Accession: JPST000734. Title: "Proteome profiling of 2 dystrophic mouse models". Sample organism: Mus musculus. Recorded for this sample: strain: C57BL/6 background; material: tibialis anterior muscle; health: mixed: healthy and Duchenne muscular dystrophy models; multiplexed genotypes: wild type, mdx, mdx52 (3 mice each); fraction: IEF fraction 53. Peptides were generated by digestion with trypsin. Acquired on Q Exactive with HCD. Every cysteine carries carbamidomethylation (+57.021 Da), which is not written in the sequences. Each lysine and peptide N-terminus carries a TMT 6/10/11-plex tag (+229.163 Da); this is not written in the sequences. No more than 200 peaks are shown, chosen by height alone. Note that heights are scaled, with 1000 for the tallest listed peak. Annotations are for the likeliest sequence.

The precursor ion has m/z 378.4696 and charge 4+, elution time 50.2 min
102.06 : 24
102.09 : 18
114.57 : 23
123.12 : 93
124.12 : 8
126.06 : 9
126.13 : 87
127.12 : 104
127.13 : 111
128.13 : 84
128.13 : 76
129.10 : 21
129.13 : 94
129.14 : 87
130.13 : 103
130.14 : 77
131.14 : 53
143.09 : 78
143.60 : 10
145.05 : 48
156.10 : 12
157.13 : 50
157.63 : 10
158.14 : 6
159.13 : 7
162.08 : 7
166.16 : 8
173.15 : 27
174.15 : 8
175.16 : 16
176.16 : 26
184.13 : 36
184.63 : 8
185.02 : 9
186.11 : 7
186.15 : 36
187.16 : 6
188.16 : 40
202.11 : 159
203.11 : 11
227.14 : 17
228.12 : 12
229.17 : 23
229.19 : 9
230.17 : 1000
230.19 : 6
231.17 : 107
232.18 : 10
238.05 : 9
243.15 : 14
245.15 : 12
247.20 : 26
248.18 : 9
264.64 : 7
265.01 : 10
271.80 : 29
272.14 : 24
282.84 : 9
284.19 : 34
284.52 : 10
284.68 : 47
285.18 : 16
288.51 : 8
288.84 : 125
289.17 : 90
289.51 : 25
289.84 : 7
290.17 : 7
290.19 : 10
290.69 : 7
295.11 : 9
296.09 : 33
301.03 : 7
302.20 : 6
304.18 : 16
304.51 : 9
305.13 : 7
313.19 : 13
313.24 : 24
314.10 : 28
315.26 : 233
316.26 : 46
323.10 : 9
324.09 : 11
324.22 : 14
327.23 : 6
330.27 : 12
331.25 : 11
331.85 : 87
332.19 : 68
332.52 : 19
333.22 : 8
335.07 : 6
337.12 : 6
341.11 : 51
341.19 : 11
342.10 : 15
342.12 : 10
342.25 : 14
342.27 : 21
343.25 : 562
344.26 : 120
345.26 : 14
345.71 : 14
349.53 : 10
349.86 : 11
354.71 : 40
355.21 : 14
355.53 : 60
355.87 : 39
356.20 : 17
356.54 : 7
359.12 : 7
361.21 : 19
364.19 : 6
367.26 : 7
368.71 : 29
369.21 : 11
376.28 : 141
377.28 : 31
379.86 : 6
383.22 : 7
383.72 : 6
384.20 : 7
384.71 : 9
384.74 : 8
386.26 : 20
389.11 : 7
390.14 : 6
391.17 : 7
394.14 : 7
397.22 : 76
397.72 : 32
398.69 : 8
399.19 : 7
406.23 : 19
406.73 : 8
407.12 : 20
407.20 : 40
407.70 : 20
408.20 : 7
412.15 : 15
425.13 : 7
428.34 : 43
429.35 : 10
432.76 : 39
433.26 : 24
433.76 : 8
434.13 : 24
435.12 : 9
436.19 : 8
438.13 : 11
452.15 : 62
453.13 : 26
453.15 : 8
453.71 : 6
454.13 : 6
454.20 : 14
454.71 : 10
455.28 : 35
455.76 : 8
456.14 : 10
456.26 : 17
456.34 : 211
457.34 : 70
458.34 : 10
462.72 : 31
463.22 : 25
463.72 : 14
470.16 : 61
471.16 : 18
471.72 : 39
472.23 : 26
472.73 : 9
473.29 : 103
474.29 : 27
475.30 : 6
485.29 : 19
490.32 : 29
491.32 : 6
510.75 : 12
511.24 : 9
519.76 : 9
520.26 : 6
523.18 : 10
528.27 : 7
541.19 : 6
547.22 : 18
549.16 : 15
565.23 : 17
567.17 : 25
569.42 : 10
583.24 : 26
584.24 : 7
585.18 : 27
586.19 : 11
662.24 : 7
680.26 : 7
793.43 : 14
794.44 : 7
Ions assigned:
102.06 → imm E
126.13 → tag reporter
127.12 → tag reporter
127.13 → tag reporter
128.13 → tag reporter
128.13 → tag reporter
129.13 → tag reporter
129.14 → tag reporter
130.13 → tag reporter
130.14 → tag reporter
131.14 → tag reporter
230.17 → intact tag
231.17 → intact tag isotope
232.18 → intact tag 2nd isotope
264.64 → y7++++
315.26 → a1
316.26 → a1 isotope
324.09 → internal-E(+37.95)GV
343.25 → b1
344.26 → b1 isotope
345.26 → b1 2nd isotope
376.28 → y1
377.28 → y1 isotope
428.34 → a2
429.35 → a2 isotope
453.13 → internal-E(+37.95)GVE
454.13 → internal-E(+37.95)GVE isotope
456.34 → b2
457.34 → b2 isotope
458.34 → b2 2nd isotope
462.72 → y6-H2O++
463.22 → y6-H2O++ isotope
463.72 → y6-H2O++ 2nd isotope
471.72 → y6++
472.23 → y6++ isotope
472.73 → y6++ 2nd isotope
473.29 → y2-NH3
474.29 → y2-NH3 isotope
475.30 → y2-NH3 2nd isotope
490.32 → y2
491.32 → y2 isotope
528.27 → y7++
569.42 → b3
793.43 → b5
794.44 → b5 isotope
Sequence: LLLEGVENK and a calcium ion in place of two protons (+37.947 Da), position not fixed by the fragments
Confidence: strong, 90%